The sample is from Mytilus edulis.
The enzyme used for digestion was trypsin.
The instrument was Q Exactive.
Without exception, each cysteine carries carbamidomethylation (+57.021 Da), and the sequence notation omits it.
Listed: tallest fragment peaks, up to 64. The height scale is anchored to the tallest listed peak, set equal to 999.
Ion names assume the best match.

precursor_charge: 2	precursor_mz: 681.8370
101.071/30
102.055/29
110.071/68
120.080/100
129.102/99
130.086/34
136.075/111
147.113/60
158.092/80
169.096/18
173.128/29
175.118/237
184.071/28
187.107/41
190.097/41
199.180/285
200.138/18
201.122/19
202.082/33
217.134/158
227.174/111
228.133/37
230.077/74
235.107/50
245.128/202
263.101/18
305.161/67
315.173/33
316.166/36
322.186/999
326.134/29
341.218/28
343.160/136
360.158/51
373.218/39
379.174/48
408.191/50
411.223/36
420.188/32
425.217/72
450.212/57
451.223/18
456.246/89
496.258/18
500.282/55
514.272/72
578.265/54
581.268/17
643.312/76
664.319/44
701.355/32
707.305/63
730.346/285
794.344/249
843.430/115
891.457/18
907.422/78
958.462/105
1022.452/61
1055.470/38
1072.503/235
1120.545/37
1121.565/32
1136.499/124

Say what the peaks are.
y1 +R = 175.118; y3 +GM[Oxidation] = 379.174; y4 +A = 450.212; y5 +Q = 578.265; y6 +E = 707.305; y7 +S = 794.344; y8 +L = 907.422; y9 +D = 1022.452; y10 +N = 1136.499; b2 +LL = 227.174; b3 +N = 341.218; b4 +D = 456.246; y1-NH3 = 158.092; y5-CH4SO = 514.272; y6-CH4SO = 643.312; y7-CH4SO = 730.346; y8-CH4SO = 843.430; y10-CH4SO = 1072.503; a2 = 199.180; internal LND = 343.160; imm. Q = 101.071; imm. E = 102.055

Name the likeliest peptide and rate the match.
LLNDLSEQAGM[Oxidation]R (0.99)